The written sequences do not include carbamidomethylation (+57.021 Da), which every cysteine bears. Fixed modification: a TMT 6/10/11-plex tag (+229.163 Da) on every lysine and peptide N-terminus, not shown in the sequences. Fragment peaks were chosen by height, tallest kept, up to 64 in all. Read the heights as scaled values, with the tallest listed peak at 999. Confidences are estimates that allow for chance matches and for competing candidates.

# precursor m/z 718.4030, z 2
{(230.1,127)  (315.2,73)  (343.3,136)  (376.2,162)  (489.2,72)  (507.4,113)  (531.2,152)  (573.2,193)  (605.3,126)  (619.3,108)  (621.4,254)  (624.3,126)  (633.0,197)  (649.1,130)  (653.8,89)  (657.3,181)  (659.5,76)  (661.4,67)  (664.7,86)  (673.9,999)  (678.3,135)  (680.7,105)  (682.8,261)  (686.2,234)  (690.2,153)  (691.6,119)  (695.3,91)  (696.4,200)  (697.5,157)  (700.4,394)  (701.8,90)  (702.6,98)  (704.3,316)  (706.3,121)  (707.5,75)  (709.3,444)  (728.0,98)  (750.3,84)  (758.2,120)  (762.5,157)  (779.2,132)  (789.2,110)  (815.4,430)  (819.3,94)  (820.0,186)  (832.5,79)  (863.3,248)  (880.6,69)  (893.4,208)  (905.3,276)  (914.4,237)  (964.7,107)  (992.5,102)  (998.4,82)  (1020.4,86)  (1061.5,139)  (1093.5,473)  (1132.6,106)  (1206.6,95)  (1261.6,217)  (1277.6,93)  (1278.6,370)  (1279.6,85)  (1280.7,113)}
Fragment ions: 315.2 a1, 343.3 b1, 573.2 b3, 686.2 b4, 709.3 prec-H2O^2+, 750.3 y6, 815.4 b5, 863.3 y7, 914.4 b6, 992.5 y8, 1061.5 b7, 1093.5 y9, 1132.6 b8, 1261.6 b9
First choice: ITELEVFAER [confident, 99%]
Modifications: only the fixed ones
Molecular formula: C62[13C]4H107N14[15N]O20
Error: -0.5 ppm
Matched intensity: 28%
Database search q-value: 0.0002
Observed mass: 1434.791 Da

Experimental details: The sample was taken from Sus scrofa domesticus. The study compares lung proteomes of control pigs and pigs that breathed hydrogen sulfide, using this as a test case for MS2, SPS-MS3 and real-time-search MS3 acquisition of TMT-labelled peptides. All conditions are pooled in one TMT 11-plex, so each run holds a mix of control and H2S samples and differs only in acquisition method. Experimental condition: material: lung tissue; tmt mix: control and hydrogen sulfide inhalation lung samples; fraction: fraction 4. Digestion of the proteins employed trypsin. Note that the data were acquired on Orbitrap Fusion Lumos with CID fragmentation. Fragment masses are of low resolution, good to about 0.5 m/z.